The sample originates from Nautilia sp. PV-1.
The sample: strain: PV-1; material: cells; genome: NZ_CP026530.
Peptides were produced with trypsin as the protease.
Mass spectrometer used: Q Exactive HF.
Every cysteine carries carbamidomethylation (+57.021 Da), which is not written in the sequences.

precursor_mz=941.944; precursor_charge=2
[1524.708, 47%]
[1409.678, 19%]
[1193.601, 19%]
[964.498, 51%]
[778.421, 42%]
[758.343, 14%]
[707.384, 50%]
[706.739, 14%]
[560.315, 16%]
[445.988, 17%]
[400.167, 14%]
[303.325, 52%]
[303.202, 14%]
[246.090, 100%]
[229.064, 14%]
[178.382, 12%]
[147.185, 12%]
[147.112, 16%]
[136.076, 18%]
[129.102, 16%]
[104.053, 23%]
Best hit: MNIDTDTQWAFWAGVK
Match confidence: confident, 99%
Other contenders: none
Calculated mass: 1881.8720 Da; Explained intensity: 74%; Precursor neutral mass: 1881.873 Da
Matched peaks: 104.053 = imm. M, 129.102 = y1-H2O, 147.112 = y1, 229.064 = b2-NH3, 246.090 = b2, 303.202 = y3, 560.315 = y5, 707.384 = y6, 778.421 = y7, 964.498 = y8, 1193.601 = y10, 1409.678 = y12, 1524.708 = y13